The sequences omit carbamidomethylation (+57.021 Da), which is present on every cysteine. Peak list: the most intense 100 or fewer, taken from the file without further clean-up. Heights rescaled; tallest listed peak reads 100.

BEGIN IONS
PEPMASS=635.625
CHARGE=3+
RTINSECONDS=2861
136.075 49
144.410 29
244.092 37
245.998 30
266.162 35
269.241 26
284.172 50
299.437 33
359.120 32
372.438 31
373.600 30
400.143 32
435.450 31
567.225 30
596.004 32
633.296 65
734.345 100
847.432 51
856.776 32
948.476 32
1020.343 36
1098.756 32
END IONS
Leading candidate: NDENQDQITITGYEHK
Conf.: high
Bond coverage: 6 of 15
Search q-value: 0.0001
Protein match: Vigilin (HDLBP, A0A671VJ82)
Taxon: Sparus aurata
Observed mass: 1903.853 Da
Order not shown by the fragments: N1-E3, N4-I8, G12-E14, H15-K16
Peak assignments: 136.08 (imm Y); 244.09 (EN internal); 266.16 (y2-H2O); 284.17 (y2); 359.12 (b3); 633.30 (y5); 734.35 (y6); 847.43 (y7); 948.48 (y8)

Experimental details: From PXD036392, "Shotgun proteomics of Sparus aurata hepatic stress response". This sample is of Sparus aurata origin. Label-free shotgun proteomics of gilthead seabream liver to characterise the hepatic stress response. Three separate trials (overcrowding, repeated net handling with air exposure, and hypoxia) each compared a control group with a challenged group in triplicate tanks, with two fish sampled per tank. Recorded for this sample: material: liver; trial: overcrowding; time: 54 days. enzyme=trypsin. Data were collected on Q Exactive.